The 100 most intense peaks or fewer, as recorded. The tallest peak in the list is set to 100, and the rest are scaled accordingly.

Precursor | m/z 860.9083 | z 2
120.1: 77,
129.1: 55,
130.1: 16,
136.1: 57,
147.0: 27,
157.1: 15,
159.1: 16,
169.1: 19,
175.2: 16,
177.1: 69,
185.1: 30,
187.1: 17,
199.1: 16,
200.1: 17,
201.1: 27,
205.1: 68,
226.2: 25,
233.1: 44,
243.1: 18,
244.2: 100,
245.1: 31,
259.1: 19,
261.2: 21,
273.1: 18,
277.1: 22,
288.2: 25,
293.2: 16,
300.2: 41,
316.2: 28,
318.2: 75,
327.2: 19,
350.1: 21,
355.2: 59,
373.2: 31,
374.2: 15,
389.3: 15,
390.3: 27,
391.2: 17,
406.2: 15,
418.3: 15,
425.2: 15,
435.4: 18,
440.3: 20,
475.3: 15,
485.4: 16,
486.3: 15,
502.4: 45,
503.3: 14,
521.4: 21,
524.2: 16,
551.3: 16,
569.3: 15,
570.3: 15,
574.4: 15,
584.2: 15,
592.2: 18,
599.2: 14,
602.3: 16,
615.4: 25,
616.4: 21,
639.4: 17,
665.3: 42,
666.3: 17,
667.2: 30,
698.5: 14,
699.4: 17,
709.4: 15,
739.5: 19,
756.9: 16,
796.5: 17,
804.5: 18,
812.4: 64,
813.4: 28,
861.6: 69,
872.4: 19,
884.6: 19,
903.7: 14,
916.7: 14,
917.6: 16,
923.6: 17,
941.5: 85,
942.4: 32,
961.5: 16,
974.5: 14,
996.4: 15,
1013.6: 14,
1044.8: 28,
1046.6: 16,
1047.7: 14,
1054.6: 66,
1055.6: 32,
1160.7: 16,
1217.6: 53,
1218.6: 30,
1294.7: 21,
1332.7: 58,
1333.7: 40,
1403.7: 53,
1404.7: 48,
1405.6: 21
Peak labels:
147.0: y1
244.2: y2
373.2: y3
502.4: y4
665.3: y5
812.4: y6
941.5: y7
1054.6: y8
1217.6: y9
1332.7: y10
1403.7: y11
205.1: b2
318.2: b3
389.3: b4
129.1: y1-H2O
226.2: y2-H2O
355.2: y3-H2O
187.1: b2-H2O
300.2: b3-H2O
177.1: a2
639.4: a6
667.2: b6 or y10++
120.1: imm(F)
136.1: imm(Y)
503.3: y4 isotope
666.3: y5 isotope
813.4: y6 isotope
942.4: y7 isotope
1055.6: y8 isotope
1218.6: y9 isotope
1333.7: y10 isotope
1404.7: y11 isotope
Interpretation: GFIADYLEFYEEPK (99%)
Modified residues: none
Calculated monoisotopic mass: 1719.8032 Da
Intensity explained: 53%
Bond coverage: 12 of 13
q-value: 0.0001
Protein match: EF-hand domain-containing protein (A0A913YMN2)
Protein positions: 138-151
Precursor neutral mass: 1719.802 Da

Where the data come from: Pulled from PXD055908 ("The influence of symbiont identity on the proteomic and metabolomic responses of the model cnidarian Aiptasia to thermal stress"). The material is from Exaiptasia diaphana. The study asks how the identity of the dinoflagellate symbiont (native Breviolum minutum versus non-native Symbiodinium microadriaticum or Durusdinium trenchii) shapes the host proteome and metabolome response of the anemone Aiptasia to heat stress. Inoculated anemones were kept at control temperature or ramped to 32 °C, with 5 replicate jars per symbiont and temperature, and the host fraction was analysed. Conditions of this sample: material: host tissue fraction (symbionts removed). The proteins underwent trypsin digestion. MS instrument: Orbitrap Fusion Lumos | fragmentation: HCD. Fragment masses are of low resolution, good to about 0.5 m/z.